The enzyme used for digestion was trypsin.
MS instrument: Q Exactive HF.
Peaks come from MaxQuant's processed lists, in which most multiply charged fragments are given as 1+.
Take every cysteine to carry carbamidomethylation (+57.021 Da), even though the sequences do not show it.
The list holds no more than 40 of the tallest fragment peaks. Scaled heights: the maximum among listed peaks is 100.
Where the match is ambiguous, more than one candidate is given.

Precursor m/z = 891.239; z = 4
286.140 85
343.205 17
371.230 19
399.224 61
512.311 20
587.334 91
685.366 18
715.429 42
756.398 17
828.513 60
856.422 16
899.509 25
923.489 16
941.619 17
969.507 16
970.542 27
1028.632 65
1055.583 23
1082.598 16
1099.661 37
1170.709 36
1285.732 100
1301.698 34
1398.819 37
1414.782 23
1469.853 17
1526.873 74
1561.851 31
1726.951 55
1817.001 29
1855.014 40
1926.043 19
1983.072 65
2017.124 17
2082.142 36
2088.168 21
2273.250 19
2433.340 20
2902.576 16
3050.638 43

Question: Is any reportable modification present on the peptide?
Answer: No, none to report.

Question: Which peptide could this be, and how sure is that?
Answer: GDIILFIDELHTLVGAGAAEGAIDAASILKPMLAR 99%

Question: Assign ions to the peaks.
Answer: y12 (1285.732), y5 (587.334), b3 (286.140), y15 (1526.873), y9 (1028.632), y21 (1983.072), b4 (399.224), y7 (828.513), y17 (1726.951), y30 (3050.638), y6 (715.429), y19 (1855.014), y13 (1398.819), y10 (1099.661), y22 (2082.142), y11 (1170.709), b14-H2O (1561.851), b5 (512.311), y25 (2433.340), a4 (371.230), y20 (1926.043), y14 (1469.853)